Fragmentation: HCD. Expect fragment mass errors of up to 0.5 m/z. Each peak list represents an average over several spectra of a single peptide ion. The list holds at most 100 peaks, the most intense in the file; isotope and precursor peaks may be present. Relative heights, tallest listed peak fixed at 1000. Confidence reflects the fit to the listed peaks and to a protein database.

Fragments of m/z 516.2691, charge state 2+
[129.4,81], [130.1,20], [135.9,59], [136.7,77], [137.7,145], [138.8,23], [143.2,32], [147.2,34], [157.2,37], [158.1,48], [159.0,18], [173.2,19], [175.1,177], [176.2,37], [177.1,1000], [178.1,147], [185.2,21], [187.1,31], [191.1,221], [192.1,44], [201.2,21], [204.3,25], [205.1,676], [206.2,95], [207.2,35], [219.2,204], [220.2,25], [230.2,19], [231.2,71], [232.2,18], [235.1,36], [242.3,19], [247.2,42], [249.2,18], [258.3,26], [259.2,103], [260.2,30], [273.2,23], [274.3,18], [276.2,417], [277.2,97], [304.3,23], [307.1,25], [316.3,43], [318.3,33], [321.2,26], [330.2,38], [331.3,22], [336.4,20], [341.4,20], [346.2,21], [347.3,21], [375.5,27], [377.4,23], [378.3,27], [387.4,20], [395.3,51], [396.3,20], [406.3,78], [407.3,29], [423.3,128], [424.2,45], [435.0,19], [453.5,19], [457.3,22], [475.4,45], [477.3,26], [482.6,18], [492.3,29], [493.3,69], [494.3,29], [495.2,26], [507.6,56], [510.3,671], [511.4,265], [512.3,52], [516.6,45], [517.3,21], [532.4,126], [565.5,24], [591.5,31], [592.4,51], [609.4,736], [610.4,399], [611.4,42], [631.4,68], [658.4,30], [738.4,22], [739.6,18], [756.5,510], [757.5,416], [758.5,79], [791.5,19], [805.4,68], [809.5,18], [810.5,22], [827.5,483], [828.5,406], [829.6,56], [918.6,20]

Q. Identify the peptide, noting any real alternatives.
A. GFAFVSFTR (very high, 99%)

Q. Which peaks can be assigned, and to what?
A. 175.1: y1; 510.3: y4; 609.4: y5; 756.5: y6; 827.5: y7; 205.1: b2; 157.2: y1-H2O; 492.3: y4-H2O; 493.3: y4-NH3; 810.5: y7-NH3; 187.1: b2-H2O; 177.1: a2; 259.2: y2-NH3 or b3-NH3; 276.2: y2 or b3; 423.3: y3 or b4; 494.3: y4-NH3 iso1; 511.4: y4 iso1

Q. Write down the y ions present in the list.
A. y1, y4, y5, y6 and y7.

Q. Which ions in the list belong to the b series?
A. b2.